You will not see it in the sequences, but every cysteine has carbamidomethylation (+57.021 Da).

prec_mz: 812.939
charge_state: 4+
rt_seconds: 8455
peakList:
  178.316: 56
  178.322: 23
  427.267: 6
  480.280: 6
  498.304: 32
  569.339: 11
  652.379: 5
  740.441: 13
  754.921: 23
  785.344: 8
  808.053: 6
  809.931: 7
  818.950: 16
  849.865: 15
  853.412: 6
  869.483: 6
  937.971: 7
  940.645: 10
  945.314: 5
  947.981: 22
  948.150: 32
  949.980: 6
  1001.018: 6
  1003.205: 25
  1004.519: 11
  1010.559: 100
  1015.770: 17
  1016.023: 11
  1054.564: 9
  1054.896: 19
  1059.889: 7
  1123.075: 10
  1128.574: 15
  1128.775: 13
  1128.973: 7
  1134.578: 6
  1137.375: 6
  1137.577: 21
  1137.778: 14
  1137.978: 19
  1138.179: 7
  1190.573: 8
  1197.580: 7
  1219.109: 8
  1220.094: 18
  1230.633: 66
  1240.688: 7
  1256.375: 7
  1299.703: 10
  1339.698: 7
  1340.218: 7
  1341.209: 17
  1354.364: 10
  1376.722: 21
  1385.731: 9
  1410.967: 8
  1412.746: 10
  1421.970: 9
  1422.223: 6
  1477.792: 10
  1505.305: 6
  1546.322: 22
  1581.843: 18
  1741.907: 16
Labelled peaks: {"1240.688": "y23++", "480.280": "z4", "754.921": "z14++", "818.950": "z15++", "1010.559": "z19++", "1341.209": "z25++", "1376.722": "z26++", "1003.205": "z29+++", "1054.564": "z31+++", "427.267": "c5", "498.304": "c6", "569.339": "c7", "1230.633": "c13", "1741.907": "c18", "1123.075": "c23++", "1385.731": "c28++", "1477.792": "c30++", "1546.322": "c31++", "1340.218": "y25-H2O++", "1054.896": "z31+++ isotope"}
Top hit: AGPALAAGCTMVIKPASQTPFSALALVELAHR
Estimated probability: 90%
PTMs: only the fixed ones
Elemental formula: C144H238N40O41S2
Calculated mass: 3247.7210 Da
Share of listed intensity explained: 46%
Order not fixed by the main ion series: G2-P3, A4-L5, G8-C9, T10-I13, K14-S17, T19-A23, L24-E28, L29-A30

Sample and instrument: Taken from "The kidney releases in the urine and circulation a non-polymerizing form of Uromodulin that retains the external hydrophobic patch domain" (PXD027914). The study asks whether a non-polymerizing form of uromodulin that keeps the external hydrophobic patch (THP+EHP) exists in urine and serum. Uromodulin was immunoprecipitated from human urine (after removing polymerizing THP) or from serum and digested with trypsin or chymotrypsin to map its C terminus by LC-MS/MS with different fragmentation modes. Sample conditions: organism: Homo sapiens; method: Orbitrap Fusion Lumos, trypsin digest, EThcD. The proteins underwent trypsin digestion. Fragment ions were generated by EThcD.